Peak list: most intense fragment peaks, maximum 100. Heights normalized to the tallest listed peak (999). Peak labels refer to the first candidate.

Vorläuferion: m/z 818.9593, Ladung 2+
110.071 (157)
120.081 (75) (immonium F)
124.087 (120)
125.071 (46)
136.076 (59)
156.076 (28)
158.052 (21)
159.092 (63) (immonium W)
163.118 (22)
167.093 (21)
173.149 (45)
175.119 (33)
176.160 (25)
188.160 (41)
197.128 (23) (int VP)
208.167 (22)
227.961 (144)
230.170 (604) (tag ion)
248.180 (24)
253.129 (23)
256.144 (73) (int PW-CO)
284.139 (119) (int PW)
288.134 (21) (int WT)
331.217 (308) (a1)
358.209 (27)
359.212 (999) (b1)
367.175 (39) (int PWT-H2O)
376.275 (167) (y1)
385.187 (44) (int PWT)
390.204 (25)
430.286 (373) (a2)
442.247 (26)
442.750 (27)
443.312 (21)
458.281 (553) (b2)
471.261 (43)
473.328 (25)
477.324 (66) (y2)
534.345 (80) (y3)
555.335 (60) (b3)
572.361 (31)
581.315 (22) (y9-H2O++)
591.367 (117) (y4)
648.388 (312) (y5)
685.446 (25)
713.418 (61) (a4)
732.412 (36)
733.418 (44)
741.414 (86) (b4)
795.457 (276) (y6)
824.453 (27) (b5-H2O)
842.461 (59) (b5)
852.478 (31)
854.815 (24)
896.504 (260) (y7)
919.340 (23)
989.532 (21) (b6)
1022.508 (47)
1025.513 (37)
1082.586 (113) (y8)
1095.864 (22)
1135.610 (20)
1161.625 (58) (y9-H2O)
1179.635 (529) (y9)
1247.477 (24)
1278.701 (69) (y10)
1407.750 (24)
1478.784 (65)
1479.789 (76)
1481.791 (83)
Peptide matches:
* (+229.16)-EVPWTFGGGTK(+229.16) (firm)
Monoisotopic mass: 1635.9026 Da
Precursor mass error: +0.9 ppm
Cleavages seen: 10 of 10
Precursor neutral mass: 1635.904 Da
Order taken from the database: none

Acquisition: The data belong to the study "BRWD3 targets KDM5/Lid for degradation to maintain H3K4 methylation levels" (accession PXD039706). The sample analysed here came from Drosophila melanogaster. Experimental condition: material: embryos; time: 18-24 h after egg laying; extract: anti-HA immunoprecipitation; mixed conditions: BRWD3-HA IP and Oregon-R control IP, 3 replicates each. Enzyme: trypsin. The measurements used Orbitrap Fusion as the mass spectrometer and HCD for fragmentation.